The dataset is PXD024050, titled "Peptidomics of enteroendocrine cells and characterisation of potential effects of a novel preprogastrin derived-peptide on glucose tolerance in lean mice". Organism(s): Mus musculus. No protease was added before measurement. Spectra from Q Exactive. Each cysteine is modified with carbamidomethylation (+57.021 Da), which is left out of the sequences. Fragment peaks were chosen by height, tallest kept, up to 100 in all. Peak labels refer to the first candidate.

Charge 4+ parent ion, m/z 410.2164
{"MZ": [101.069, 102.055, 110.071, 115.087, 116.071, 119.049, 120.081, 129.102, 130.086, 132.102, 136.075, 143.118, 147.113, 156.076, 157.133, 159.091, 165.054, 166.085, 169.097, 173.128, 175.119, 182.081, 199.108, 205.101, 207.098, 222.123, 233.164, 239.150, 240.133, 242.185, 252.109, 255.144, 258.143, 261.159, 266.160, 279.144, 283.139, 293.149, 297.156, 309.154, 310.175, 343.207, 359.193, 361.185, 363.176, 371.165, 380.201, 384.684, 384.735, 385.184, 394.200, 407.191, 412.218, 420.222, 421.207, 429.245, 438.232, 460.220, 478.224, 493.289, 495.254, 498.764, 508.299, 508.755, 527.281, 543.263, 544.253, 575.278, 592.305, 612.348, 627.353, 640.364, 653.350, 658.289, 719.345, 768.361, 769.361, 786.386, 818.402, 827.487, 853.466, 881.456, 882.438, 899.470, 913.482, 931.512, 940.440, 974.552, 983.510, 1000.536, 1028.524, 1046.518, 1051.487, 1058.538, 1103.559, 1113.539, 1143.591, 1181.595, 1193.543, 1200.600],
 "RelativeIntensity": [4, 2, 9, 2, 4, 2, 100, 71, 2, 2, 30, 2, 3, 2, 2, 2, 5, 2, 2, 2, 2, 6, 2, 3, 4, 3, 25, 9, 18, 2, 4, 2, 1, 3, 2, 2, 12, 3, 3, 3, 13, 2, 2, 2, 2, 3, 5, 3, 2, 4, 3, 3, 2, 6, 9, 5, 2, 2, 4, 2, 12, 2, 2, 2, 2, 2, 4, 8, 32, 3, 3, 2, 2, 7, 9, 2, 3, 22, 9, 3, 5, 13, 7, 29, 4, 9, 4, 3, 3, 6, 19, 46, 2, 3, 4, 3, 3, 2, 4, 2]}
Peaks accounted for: 182.081 [y1]; 310.175 [y2]; 438.232 [y3]; 495.254 [y4]; 592.305 [y5]; 261.159 [b2]; 931.512 [b7]; 1143.591 [b9]; 1200.600 [b10]; 293.149 [y2-NH3]; 420.222 [y3-H2O]; 421.207 [y3-NH3]; 478.224 [y4-NH3]; 575.278 [y5-NH3]; 1028.524 [b8-H2O]; 233.164 [a2]; 283.139 [int(PGQ)]; 380.201 [int(KNH)]; 407.191 [int(KYD)]; 493.289 [int(LKNH)]; 508.299 [int(KNHK)]; 543.263 [int(NHKY)]; 544.253 [int(HKYD)]; 110.071 [immonium H]; 120.081 [immonium F]; 136.075 [immonium Y]
Ranking:
1. FLKNHKYDPGQKY	99%
Modifications: none
Error: +0.2 ppm
Share of listed intensity explained: 44%
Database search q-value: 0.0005
Source protein: Gastricsin (Pgc, Q9D7R7)
Protein positions: 42-54
Species: Mus musculus
Observed mass: 1636.836 Da
Stretches of unproven order: F1-L2, K3-Y7